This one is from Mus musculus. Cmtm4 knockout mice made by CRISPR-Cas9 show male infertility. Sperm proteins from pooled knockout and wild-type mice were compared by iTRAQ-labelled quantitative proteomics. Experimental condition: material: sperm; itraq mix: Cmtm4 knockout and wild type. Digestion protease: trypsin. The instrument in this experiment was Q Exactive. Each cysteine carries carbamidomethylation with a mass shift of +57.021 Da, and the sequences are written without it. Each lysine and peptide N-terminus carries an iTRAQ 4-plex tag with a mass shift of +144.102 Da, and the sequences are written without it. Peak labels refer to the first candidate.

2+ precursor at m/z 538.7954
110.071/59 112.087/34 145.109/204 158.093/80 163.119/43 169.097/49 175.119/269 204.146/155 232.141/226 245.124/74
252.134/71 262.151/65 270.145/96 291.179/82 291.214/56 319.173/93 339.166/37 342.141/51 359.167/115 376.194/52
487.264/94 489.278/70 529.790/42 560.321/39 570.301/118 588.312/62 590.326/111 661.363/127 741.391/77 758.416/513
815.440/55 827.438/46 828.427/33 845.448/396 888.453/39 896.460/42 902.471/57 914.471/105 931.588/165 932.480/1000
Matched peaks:
mz,ion
112.09,immonium R-NH3
145.11,tag ion
158.09,y1-NH3
169.10,internal-PA
175.12,y1
204.15,a1
232.14,b1
245.12,y2-NH3
252.13,internal-PAT-H2O
262.15,y2
270.15,internal-PAT
291.18,a2
319.17,b2
359.17,y3-NH3
376.19,y3
487.26,b4
489.28,y4
529.79,parent-H2O++
570.30,b5-H2O
588.31,b5
590.33,y5
661.36,y6
741.39,y7-NH3
758.42,y7
815.44,b7
827.44,y8-H2O
828.43,y8-NH3
845.45,y8
902.47,b8
Leading candidate: SSPATLNSR [0.99]
Formula: C41[13C]3H77N14[15N]O16 | Calculated mass: 1075.5744 Da | Mass error: +1.7 ppm | Intensity explained: 68% | Backbone bonds with an ion: 8 of 8 | Protein match: Trypsin (P00761) | Location: 99-107 | Neutral mass: 1075.576 Da